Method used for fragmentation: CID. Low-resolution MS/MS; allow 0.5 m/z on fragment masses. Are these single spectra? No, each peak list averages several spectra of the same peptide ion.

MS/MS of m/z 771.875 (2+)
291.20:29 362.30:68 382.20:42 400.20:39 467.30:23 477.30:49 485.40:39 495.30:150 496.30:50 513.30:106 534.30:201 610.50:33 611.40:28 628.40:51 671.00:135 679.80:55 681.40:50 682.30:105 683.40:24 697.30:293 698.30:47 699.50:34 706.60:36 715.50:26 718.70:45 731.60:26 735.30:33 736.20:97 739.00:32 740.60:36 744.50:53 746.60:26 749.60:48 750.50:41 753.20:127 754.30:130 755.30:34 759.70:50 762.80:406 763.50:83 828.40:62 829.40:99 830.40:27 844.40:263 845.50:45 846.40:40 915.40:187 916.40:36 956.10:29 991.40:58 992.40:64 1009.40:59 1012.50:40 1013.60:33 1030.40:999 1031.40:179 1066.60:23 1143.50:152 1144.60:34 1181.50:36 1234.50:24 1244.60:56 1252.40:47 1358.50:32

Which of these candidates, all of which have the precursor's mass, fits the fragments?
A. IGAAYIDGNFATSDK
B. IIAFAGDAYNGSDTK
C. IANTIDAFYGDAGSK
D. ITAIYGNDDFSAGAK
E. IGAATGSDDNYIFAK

IANTIDAFYGDAGSK, labeled C. Totals of matched b and y ions: 3 for A, 3 for B, 22 for C, 2 for D and 2 for E.

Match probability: 99%
Identified fragments: 291.20 (y3) | 362.30 (y4) | 382.20 (b4-H2O) | 400.20 (b4) | 477.30 (y5) | 495.30 (b5-H2O) | 513.30 (b5) | 534.30 (y6) | 628.40 (b6) | 671.00 (y13-H2O 2+) | 679.80 (y13 2+) | 681.40 (b7-H2O) | 682.30 (b7-NH3) | 683.40 (b7-NH3 iso1) | 697.30 (y7) | 698.30 (y7 iso1) | 715.50 (y14 2+) | 762.80 (parent-H2O 2+) | 828.40 (b8-H2O) | 829.40 (b8-NH3) | 830.40 (b8-NH3 iso1) | 844.40 (y8) | 845.50 (y8 iso1) | 846.40 (b8) | 915.40 (y9) | 916.40 (y9 iso1) | 991.40 (b9-H2O) | 992.40 (b9-NH3) | 1009.40 (b9) | 1012.50 (y10-H2O) | 1013.60 (y10-H2O iso1) | 1030.40 (y10) | 1031.40 (y10 iso1) | 1066.60 (b10) | 1143.50 (y11) | 1144.60 (y11 iso1) | 1181.50 (b11) | 1234.50 (b12-H2O) | 1244.60 (y12)